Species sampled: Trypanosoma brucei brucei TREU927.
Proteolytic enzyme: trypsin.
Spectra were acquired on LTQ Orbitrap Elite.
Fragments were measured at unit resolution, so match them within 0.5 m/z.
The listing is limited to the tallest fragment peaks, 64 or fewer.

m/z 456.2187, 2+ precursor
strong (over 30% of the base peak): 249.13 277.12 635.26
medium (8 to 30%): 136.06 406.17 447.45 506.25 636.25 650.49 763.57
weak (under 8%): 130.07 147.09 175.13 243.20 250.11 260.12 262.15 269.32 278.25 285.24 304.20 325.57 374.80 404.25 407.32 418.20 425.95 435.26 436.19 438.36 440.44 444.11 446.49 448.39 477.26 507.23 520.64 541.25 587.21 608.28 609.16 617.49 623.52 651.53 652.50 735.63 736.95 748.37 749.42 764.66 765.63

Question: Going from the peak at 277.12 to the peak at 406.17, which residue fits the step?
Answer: The gap equals 129.05 and corresponds to glutamate (E), which has a residue mass of 129.04.

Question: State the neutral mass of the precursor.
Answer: Multiplying (m/z − 1.00728) by 2 gives a neutral mass of 910.423 Da.

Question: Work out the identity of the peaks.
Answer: 175.13 [y1] | 249.13 [a2] | 260.12 [b2-NH3] | 277.12 [b2] | 304.20 [y2] | 406.17 [b3] | 407.32 [b3+i] | 435.26 [y3] | 436.19 [y3+i] | 447.45 [prec-H2O^2] | 477.26 [b4] | 506.25 [y4] | 507.23 [y4+i] | 608.28 [b5] | 609.16 [b5+i] | 635.26 [y5] | 636.25 [y5+i] | 748.37 [y6] | 749.42 [y6+i]

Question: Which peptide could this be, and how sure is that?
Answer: {"YLEAMER": "almost certain, 99%"}

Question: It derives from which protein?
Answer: PROP1-like PPR domain-containing protein (TB927.1.2990, Q4GYS4), residues 594 to 600.

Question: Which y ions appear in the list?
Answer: y1, y2, y3, y4, y5 and y6.

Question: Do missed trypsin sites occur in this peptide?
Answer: No missed sites.

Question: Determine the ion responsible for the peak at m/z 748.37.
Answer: Peak m/z 748.37 -> y6: the last 6 residues (LEAMER), charge 1+.